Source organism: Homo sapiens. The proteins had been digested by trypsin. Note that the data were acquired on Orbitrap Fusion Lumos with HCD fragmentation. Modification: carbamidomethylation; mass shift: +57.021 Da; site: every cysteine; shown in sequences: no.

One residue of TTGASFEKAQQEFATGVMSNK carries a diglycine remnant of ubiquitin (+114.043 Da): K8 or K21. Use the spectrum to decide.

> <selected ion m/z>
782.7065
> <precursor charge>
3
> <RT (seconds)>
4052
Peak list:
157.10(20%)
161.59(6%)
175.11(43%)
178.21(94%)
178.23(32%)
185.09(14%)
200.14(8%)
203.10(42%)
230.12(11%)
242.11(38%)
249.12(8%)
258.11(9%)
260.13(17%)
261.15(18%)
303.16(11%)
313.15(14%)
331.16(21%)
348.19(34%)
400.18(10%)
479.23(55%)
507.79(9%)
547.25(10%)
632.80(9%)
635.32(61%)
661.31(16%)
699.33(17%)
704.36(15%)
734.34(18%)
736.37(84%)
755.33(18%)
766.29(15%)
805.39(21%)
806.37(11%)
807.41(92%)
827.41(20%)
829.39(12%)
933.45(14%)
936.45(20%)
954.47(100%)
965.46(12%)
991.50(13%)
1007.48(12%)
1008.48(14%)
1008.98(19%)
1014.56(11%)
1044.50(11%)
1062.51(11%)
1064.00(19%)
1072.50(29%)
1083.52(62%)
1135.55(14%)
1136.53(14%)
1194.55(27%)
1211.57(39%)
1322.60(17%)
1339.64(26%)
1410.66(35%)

Position of the modification: K8. Written out: TTGASFEK[+114.0429]AQQEFATGVMSNK. For y(7)+ at 736.37, y(8)+ at 807.41 and y(9)+ at 954.47, K8 gives a match and placement on K21 gives none.

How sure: 99%
Peak annotations:
  157.10 internal-GV
  175.11 a(2)+
  185.09 b(2)-H2O+
  203.10 b(2)+
  230.12 internal-TGA
  242.11 b(3)-H2O+
  258.11 internal-QE
  260.13 b(3)+
  261.15 y(2)+
  303.16 a(4)+
  313.15 b(4)-H2O+
  331.16 b(4)+
  348.19 y(3)+
  400.18 b(5)-H2O+
  479.23 y(4)+
  547.25 b(6)-H2O+
  635.32 y(6)+
  661.31 y(12)-H2O++
  736.37 y(7)+
  807.41 y(8)+
  936.45 b(8)+
  954.47 y(9)+
  1007.48 b(9)+
  1008.48 y(17)++
  1008.98 y(17)++ isotope
  1064.00 y(19)-NH3++
  1072.50 y(19)++
  1083.52 y(10)+
  1135.55 b(10)+
  1194.55 y(11)-NH3+
  1211.57 y(11)+
  1322.60 y(12)-NH3+
  1339.64 y(12)+
  1410.66 y(13)+